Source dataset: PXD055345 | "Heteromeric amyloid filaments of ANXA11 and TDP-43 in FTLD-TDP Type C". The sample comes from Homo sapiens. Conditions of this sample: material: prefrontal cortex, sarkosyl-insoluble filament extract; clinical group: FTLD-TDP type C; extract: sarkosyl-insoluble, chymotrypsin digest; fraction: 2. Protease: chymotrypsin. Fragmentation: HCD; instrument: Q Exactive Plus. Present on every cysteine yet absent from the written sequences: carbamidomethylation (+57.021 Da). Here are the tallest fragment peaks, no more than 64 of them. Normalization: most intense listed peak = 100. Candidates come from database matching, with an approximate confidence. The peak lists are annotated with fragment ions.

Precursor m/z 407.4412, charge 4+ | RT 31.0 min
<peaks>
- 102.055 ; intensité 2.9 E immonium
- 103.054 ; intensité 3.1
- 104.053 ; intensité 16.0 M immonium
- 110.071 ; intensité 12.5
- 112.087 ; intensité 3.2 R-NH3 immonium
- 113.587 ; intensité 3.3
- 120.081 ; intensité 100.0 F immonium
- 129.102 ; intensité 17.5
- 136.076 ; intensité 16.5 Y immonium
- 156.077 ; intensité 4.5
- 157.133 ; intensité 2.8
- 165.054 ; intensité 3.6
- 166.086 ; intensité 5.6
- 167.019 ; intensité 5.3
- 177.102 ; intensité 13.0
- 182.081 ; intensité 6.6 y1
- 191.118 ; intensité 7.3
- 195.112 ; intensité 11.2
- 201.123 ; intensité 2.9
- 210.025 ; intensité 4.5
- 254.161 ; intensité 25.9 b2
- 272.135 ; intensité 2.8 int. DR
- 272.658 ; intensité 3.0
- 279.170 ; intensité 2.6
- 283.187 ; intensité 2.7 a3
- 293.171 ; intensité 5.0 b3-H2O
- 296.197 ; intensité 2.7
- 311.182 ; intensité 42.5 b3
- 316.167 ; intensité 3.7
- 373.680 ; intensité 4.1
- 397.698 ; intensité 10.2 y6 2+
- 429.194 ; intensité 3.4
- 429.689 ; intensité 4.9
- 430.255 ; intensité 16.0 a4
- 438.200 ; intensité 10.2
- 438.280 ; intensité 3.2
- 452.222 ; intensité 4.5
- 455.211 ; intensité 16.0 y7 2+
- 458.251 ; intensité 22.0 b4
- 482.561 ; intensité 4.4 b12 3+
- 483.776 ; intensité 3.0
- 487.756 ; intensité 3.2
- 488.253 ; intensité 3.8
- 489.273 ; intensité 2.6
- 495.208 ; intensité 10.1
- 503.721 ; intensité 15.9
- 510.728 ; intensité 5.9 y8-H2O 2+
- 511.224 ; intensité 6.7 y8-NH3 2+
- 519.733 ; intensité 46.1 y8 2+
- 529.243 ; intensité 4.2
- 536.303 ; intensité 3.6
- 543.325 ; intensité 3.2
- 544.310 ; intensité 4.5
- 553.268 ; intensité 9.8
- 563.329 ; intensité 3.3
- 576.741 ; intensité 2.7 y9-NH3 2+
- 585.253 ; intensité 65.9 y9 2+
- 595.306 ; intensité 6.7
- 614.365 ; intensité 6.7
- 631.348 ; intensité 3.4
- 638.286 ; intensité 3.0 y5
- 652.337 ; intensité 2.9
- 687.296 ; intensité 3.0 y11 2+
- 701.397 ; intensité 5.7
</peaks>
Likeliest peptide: RPGFMEDRGRENY [99%]
Mods: none; Elemental formula: C68H103N23O22S; Error: -0.7 ppm; Cleavages seen: 8 of 12; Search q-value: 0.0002; Protein match: DBIRD complex subunit ZNF326 (ZNF326, Q5BKZ1); Protein positions: 142-154; Taxon: Homo sapiens; Residues whose order the peaks leave open: R1-P2, G9-N12